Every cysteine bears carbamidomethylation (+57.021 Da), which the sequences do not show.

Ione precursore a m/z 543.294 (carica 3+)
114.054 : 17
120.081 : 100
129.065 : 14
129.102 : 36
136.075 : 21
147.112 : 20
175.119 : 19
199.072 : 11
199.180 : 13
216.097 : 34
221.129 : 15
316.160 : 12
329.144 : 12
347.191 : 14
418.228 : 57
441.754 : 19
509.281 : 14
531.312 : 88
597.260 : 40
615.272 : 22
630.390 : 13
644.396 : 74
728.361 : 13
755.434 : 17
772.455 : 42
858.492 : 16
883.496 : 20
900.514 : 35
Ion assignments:
114.054: b1
129.102: y1-H2O
147.112: y1
216.097: internal SQ
329.144: b3
347.191: y3
418.228: y4
441.754: y8-H2O++
531.312: y5
597.260: b6-H2O
615.272: b6
644.396: y6
728.361: b7
755.434: y7-NH3
772.455: y7
900.514: y8
Shortlist:
1) [Acetyl]-ASQTQGIQQLLAAEK (confident, 99%)
Theoretical neutral mass: 1626.8577 Da | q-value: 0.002 | Precursor neutral mass: 1626.860 Da

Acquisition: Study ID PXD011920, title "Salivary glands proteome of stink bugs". The sample: material: salivary glands (mature females); extract: soluble protein, trypsin digest. Peptides were generated by digestion with trypsin. The spectra were recorded on Q Exactive Plus.